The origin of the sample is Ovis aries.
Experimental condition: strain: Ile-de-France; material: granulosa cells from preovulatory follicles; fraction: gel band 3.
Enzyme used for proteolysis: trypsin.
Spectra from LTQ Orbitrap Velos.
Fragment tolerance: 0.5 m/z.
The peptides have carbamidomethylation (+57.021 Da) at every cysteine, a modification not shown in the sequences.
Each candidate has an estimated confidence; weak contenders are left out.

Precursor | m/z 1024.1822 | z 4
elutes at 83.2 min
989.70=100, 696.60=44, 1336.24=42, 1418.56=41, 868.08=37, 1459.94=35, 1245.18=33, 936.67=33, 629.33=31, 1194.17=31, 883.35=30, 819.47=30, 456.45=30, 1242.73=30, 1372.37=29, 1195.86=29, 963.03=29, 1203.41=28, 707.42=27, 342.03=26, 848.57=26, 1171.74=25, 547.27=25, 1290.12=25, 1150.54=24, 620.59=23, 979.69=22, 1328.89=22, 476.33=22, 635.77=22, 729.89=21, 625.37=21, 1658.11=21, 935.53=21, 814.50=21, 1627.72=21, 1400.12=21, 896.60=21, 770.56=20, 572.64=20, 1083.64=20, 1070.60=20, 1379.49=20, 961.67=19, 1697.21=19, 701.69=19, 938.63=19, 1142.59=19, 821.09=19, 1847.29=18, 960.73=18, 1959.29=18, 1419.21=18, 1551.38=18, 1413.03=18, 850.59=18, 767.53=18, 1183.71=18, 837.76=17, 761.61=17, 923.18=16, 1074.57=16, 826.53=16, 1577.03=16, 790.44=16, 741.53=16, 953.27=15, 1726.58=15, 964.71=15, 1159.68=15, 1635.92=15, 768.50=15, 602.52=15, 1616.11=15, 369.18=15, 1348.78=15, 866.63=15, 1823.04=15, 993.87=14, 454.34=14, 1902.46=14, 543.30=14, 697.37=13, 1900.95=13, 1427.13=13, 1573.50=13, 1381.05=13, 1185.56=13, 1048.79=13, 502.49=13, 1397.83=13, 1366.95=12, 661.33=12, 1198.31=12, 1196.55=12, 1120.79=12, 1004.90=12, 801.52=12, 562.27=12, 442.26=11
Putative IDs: unassigned